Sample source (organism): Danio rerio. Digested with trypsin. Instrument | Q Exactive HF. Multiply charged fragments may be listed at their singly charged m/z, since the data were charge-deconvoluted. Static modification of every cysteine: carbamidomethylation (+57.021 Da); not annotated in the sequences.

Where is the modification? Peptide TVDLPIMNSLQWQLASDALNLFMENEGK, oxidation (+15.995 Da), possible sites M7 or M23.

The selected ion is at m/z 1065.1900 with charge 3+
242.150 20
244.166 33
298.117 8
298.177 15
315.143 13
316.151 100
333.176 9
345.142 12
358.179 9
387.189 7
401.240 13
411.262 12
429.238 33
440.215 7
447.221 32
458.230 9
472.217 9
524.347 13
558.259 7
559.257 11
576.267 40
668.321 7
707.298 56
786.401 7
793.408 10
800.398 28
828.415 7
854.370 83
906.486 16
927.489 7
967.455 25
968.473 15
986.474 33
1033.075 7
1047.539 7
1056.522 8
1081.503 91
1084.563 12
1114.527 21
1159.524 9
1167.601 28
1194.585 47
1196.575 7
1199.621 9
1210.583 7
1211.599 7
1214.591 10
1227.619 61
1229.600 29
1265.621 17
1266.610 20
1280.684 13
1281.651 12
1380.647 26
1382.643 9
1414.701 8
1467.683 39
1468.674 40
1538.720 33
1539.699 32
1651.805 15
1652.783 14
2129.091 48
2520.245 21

The ions y(6) at 707.298, y(7) at 854.370 and y(9) at 1081.503 fit M7 and not M23. Localized to M7: TVDLPIM(ox)NSLQWQLASDALNLFMENEGK.

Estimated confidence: confident, 98%
Identified fragments:
242.150,int LQ
315.143,int QW
316.151,b(3)
333.176,y(3)
345.142,int ASDA
358.179,int PIM(ox)
387.189,int LASD
401.240,a(4)
429.238,b(4)
447.221,y(4)
558.259,y(5)-H2O
559.257,int PIM(ox)NS
576.267,y(5)
707.298,y(6)
786.401,b(7)
854.370,y(7)
967.455,y(8)
1081.503,y(9)
1194.585,y(10)
1211.599,b(11)-NH3
1265.621,y(11)
1380.647,y(12)
1414.701,b(12)
1467.683,y(13)
1538.720,y(14)
1651.805,y(15)